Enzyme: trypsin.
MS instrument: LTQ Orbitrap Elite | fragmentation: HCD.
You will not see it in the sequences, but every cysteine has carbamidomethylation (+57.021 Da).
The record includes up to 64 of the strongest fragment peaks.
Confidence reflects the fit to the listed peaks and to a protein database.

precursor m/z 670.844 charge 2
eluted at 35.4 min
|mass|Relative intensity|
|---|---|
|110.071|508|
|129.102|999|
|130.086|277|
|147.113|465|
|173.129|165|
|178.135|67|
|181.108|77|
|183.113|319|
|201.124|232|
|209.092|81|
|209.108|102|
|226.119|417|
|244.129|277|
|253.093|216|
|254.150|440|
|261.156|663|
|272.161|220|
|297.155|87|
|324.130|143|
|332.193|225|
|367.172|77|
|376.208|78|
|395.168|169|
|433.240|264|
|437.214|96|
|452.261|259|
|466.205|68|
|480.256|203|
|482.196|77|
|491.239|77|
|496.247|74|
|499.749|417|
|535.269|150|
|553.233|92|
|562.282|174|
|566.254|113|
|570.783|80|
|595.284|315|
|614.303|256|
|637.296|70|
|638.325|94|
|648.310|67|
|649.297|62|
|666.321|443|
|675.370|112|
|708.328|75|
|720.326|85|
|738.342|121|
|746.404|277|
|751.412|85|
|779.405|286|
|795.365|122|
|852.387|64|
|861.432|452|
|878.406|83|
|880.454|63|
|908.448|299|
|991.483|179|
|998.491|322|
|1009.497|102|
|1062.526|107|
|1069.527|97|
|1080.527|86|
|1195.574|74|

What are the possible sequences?
  LSAAHDALETANK, probability 99%

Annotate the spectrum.
129.102: y1-18, 261.156: y2, 110.071: H immonium, 147.113: y1, 861.432: y8, 666.321: b7, 254.150: b3-18, 499.749: y9^2, 998.491: y9, 183.113: b2-18, 595.284: b6, 908.448: b9, 779.405: b8, 130.086: y1-17, 244.129: y2-17, 746.404: y7, 433.240: y4, 452.261: a5, 614.303: y12^2, 201.124: b2, 332.193: y3, 272.161: b3, 253.093: int HD, 480.256: b5, 991.483: b10-18, 562.282: y5, 395.168: int AAHD, 173.129: a2, 535.269: y10^2, 324.130: int AHD, 675.370: y6, 1062.526: b11-18, 1009.497: b10, 1069.527: y10, 437.214: int HDAL, 638.325: a7, 1080.527: b11, 751.412: a8, 570.783: y11^2, 367.172: int SAAH, 491.239: y9-17^2, 496.247: b10-18^2, 648.310: b7-18, 880.454: a9